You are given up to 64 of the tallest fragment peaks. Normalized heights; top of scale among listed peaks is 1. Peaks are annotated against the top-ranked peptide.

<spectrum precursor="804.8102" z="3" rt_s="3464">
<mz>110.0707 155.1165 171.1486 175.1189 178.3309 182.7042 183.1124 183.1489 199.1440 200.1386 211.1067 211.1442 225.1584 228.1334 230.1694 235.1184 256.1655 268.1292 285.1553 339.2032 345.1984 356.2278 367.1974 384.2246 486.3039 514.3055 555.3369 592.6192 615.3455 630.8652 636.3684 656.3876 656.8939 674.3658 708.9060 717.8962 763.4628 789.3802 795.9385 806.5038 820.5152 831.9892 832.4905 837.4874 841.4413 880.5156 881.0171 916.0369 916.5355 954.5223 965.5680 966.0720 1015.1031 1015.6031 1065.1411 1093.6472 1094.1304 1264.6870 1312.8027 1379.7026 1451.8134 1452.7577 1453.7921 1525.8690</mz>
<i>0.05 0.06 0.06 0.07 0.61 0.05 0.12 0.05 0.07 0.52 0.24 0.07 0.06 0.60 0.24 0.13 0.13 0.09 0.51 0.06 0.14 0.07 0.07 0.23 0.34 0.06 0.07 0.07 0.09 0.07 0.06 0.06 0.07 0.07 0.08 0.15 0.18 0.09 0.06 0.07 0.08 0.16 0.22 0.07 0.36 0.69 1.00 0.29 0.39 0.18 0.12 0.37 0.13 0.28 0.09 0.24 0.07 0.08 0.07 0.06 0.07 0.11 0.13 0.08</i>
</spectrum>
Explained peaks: y1 (175.1189), y4 (486.3039), y5 (615.3455), y7 (841.4413), y8 (954.5223), y11^2 (763.4628), y12^2 (831.9892), y13^2 (880.5156), y14^2 (916.0369), y15^2 (965.5680), y16^2 (1015.1031), b2 (228.1334), b3 (285.1553), b4 (384.2246), b2-17 (211.1067), b3-17 (268.1292), b4-17 (367.1974), b7-17 (636.3684), a2 (200.1386), a4 (356.2278), internal VV-28 (171.1486), internal LP-28 (183.1489), internal VV (199.1440), internal LP (211.1442), internal PH (235.1184), internal GVV (256.1655), internal PHTLK(+229.16) (806.5038), imm. H (110.0707), whole tag (230.1694), y12^2+i (832.4905), y13^2+i (881.0171), y14^2+i (916.5355), y16^2+i (1015.6031)
Likeliest peptide: NLGVVVAPHTLK(+229.16)LPEEPITR - 99%
Modifications: a TMT 6/10/11-plex tag on K12 | Molecular formula: C107[13C]4H187N28[15N]O30 | Precursor error: -0.6 ppm | Matched intensity: 69% | Backbone bonds with an ion: 13 of 19 | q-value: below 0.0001 | Protein's organism: Homo sapiens | Precursor neutral mass: 2411.409 Da | Residues whose order the peaks leave open: N1-L2, T10-K12, P14-E15, P17-T19

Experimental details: Organism: Homo sapiens. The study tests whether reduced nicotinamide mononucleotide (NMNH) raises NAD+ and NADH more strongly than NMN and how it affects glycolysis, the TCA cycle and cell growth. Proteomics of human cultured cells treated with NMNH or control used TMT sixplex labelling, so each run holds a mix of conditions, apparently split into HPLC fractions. Recorded for this sample: material: cultured cells. Proteins were cut into peptides with trypsin. Tandem mass spectra were obtained on Orbitrap Fusion Lumos by means of HCD fragmentation.